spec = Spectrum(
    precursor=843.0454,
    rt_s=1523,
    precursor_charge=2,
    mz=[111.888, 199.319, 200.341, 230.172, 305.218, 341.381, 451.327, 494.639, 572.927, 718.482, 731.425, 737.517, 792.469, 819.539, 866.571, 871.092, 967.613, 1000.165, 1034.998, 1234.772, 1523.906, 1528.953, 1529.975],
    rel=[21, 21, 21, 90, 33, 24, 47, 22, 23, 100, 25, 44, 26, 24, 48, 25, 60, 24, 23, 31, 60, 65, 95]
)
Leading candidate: (tmtpro)-K(tmtpro)ETPGLK(tmtpro) (0.90)
Elemental formula: C58[13C]21H136N12[15N]6O20 | Theoretical neutral mass: 1684.0705 Da | Mass error: +3.4 ppm | Intensity explained: 41% | Bonds covered: 4 of 6 | Organism: Mus musculus | Order taken from the database: P4-L6
Fragment assignments: {"305.218": "whole tag", "451.327": "y1+", "718.482": "y4+", "737.517": "b1+", "819.539": "y5+", "866.571": "b2+", "967.613": "b3+", "1234.772": "b6+"}

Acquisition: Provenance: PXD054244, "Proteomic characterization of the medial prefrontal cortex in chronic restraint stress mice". Sampled organism(s): Mus musculus. Recorded for this sample: material: medial prefrontal cortex. The proteins underwent trypsin digestion. Instrument used: Orbitrap Fusion Lumos.